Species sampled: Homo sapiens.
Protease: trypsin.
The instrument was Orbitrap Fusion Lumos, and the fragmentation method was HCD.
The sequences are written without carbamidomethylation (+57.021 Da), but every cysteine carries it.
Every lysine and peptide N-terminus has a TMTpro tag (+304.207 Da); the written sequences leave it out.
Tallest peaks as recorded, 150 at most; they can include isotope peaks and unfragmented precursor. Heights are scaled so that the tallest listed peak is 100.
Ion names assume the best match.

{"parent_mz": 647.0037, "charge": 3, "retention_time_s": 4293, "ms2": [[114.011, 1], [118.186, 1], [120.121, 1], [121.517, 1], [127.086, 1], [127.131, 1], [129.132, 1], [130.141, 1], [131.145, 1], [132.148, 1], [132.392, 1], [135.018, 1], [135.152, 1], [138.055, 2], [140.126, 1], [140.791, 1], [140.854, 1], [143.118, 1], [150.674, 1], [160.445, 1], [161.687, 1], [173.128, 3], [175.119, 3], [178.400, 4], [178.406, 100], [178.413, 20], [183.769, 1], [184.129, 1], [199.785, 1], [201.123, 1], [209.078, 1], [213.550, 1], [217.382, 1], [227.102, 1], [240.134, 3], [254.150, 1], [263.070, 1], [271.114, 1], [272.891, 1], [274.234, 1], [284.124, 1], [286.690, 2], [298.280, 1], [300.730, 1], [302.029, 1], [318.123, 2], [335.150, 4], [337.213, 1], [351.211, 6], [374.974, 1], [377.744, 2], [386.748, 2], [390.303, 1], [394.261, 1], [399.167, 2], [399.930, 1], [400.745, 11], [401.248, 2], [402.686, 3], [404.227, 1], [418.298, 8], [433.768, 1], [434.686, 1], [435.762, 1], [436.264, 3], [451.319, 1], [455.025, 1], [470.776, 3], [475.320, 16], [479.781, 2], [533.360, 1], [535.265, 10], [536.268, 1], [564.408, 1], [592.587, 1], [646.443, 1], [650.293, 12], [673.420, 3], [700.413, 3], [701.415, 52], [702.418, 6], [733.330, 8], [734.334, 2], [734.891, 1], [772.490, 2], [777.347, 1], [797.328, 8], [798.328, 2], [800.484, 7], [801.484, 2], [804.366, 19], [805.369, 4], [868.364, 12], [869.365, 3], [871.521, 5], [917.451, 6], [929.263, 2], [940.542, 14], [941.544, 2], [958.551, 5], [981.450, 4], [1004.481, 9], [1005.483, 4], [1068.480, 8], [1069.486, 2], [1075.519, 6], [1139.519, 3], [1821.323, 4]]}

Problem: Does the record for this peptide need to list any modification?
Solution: Yes, the peptide bears oxidation on M10.

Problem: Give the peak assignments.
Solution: 701.415 b4, 804.366 y7-CH4SO, 475.320 b2, 940.542 b7-H2O, 650.293 y5, 868.364 y7, 535.265 y4, 1004.481 y9-CH4SO, 1068.480 y9, 733.330 y6-CH4SO, 797.328 y6, 418.298 b1, 800.484 b5, 1075.519 y10-CH4SO, 702.418 b4 isotope, 917.451 y8-CH4SO, 871.521 b6, 958.551 b7, 335.150 y2, 981.450 y8, 1005.483 y9-CH4SO isotope, 805.369 y7-CH4SO isotope, 673.420 a4, 402.686 y7-CH4SO²⁺, 1139.519 y10, 175.119 y1, 869.365 y7 isotope, 173.128 internal-SL-CO, 1069.486 y9 isotope, 318.123 y2-NH3, 941.544 b7-H2O isotope, 772.490 a5, 734.334 y6-CH4SO isotope, 399.167 y6²⁺, 801.484 b5 isotope, 798.328 y6 isotope, 132.148 reporter, 390.303 a1, 434.686 y7²⁺, 131.145 reporter, 284.124 internal-GPE, 130.141 reporter, 263.070 internal-M[+15.9949]D, 536.268 y4 isotope, 135.152 reporter, 201.123 internal-SL, 227.102 internal-PE, 127.131 reporter, 129.132 reporter

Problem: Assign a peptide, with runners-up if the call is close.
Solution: LGPEVASLAM[+15.9949]DSLCR
Posterior probability: 0.99

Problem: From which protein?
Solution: Protoporphyrinogen oxidase (PPOX, P50336), residues 154 to 168.

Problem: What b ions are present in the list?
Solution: b1, b2, b4, b5, b6 and b7.